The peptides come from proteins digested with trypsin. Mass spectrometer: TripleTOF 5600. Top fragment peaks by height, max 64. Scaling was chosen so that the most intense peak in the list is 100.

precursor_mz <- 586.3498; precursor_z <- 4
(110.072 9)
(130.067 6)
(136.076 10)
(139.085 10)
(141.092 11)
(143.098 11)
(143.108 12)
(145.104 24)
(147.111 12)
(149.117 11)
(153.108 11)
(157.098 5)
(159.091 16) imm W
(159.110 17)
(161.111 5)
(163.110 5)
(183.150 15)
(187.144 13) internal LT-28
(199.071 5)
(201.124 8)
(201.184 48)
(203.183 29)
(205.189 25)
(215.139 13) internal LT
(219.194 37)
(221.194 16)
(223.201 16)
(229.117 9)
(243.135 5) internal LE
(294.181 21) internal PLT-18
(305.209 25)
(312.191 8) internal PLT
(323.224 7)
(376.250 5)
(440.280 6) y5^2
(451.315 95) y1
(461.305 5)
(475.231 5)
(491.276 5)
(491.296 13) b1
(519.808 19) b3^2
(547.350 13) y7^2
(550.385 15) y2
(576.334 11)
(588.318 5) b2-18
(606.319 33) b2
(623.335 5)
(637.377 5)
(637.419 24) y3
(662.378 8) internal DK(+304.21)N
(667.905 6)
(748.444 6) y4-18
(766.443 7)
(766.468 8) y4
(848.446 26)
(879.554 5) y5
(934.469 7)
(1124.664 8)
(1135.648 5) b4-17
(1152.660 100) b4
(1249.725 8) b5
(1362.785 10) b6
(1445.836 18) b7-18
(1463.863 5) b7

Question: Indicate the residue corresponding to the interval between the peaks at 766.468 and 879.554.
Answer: The peaks are 113.086 apart, matching leucine or isoleucine (L/I) with residue mass 113.084.

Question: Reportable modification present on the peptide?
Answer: Yes, modified as follows: an iTRAQ 8-plex tag on the N-terminus, an iTRAQ 8-plex tag on K3 and an iTRAQ 8-plex tag on K12.

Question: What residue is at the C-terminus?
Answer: Lysine (K).

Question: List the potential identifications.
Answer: (+304.21)-WDK(+304.21)NPLTLESVK(+304.21) [99%]